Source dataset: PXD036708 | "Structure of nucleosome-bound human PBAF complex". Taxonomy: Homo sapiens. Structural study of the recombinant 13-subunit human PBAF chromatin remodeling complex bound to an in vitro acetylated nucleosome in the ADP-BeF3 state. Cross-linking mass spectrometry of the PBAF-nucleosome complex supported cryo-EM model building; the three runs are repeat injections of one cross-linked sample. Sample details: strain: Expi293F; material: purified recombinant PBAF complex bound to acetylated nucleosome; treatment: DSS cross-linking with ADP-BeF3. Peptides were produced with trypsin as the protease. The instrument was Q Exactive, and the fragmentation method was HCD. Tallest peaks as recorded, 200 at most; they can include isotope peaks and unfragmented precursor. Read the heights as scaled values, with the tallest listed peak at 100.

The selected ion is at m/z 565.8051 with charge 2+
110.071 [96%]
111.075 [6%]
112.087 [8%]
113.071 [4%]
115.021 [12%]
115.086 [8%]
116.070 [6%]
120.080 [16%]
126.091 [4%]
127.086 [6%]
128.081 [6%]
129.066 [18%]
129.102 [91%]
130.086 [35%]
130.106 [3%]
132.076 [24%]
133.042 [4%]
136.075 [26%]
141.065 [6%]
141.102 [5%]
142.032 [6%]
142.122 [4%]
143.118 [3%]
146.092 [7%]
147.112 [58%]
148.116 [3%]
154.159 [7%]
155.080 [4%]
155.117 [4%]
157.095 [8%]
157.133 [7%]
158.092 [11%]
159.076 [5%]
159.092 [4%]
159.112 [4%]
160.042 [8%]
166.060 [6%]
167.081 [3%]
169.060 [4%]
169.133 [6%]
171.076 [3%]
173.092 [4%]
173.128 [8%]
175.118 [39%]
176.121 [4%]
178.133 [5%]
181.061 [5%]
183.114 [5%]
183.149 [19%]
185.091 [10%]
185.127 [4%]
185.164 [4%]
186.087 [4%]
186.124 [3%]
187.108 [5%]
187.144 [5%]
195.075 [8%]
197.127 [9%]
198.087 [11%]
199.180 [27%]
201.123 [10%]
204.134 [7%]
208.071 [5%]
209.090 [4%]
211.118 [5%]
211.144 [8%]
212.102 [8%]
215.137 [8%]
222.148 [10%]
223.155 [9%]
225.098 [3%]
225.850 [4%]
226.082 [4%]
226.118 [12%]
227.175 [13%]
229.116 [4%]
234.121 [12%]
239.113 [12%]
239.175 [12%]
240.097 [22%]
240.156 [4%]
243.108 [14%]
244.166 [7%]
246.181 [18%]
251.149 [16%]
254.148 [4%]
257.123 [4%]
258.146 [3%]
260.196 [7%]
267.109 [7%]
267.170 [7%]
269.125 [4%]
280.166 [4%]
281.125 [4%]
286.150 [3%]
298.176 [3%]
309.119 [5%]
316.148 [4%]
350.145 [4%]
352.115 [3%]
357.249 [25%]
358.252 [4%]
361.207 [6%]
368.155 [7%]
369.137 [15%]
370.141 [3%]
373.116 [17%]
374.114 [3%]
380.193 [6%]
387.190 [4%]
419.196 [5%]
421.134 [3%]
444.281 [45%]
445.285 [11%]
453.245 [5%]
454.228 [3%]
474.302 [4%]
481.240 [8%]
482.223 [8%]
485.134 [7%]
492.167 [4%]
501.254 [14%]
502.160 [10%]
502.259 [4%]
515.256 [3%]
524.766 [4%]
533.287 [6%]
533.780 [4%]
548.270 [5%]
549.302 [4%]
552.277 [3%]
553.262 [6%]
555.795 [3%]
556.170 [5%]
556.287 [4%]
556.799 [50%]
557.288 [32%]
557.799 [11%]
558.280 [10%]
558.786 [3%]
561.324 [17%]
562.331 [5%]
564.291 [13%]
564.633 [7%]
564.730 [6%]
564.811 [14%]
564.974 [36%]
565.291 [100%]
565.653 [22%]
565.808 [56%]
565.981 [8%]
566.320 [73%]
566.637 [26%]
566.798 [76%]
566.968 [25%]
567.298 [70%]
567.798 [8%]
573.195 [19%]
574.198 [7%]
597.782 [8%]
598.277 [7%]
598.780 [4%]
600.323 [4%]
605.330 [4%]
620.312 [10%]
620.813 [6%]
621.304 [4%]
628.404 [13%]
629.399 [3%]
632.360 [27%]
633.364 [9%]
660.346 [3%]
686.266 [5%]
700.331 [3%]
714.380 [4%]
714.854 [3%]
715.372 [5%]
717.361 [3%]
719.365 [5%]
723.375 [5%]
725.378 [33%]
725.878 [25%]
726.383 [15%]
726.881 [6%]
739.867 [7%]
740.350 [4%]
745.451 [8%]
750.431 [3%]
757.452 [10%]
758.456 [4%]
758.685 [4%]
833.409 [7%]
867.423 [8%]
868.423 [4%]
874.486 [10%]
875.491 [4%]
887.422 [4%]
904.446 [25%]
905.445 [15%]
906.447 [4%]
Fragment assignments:
m/z 129.102: y1-H2O
m/z 130.086: y1-NH3
m/z 130.106: y1-H2O M+1
m/z 147.112: y1
m/z 148.116: y1 M+1
m/z 239.113: b2-H2O
m/z 240.097: b2-NH3
m/z 246.181: y2
m/z 257.123: b2
m/z 316.148: internal SLD
m/z 361.207: y3
m/z 368.155: b3-H2O
m/z 369.137: b3-NH3
m/z 370.141: b3-NH3 M+1
m/z 481.240: b4-H2O
m/z 482.223: b4-NH3
m/z 552.277: b5-H2O
m/z 553.262: b5-NH3
m/z 556.799: p-H2O 2+
m/z 557.288: p-NH3 2+
m/z 561.324: y5
m/z 562.331: y5 M+1
m/z 565.808: p 2+
m/z 632.360: y6
m/z 633.364: y6 M+1
m/z 745.451: y7
m/z 867.423: b8-H2O
m/z 868.423: b8-H2O M+1
m/z 874.486: y8
m/z 875.491: y8 M+1
Assignment: QQEIASLDVK, almost certain
Matched intensity: 23% | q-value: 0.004 | Species: Homo sapiens | Measured neutral mass: 1129.596 Da | Peptide ends: one end was not made by the enzyme